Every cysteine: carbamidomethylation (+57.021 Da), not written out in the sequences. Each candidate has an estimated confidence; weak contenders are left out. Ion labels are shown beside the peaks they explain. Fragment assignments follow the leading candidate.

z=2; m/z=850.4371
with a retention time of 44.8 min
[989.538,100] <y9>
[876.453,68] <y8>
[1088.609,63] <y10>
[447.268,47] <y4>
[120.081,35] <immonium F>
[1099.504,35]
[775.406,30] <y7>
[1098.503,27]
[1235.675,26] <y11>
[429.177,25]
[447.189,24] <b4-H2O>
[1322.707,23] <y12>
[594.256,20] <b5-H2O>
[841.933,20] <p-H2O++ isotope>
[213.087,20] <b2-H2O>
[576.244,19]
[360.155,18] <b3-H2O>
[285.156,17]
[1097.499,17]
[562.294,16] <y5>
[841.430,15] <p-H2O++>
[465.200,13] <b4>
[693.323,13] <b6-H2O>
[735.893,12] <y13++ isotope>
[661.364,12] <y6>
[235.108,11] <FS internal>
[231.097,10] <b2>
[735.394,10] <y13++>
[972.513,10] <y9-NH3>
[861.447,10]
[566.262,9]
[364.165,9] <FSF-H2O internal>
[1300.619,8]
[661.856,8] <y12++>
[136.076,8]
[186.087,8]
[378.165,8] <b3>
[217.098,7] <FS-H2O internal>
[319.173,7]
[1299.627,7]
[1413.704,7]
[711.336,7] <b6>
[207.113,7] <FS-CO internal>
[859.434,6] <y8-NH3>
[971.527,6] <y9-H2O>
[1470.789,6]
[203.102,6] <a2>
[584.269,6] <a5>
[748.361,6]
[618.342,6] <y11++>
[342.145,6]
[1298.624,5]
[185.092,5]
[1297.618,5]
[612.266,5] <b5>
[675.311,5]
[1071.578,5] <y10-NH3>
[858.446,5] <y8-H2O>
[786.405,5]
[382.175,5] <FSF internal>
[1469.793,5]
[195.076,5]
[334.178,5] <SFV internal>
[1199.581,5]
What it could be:
- ETFSFVLTNVDGSRK [0.99]
Mods: none; Monoisotopic mass: 1698.8577 Da; Precursor error: +1.1 ppm; Share of listed intensity explained: 73%; Cleavages seen: 10 of 14; Source protein: DENN domain-containing protein 2D (DENND2D, Q9H6A0); Taxon: Homo sapiens; Precursor neutral mass: 1698.860 Da; Residues the ladder does not order: E1-T2, G12-K15

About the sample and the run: Taxonomy: Homo sapiens. The digest was prepared with trypsin. Fragmented by HCD.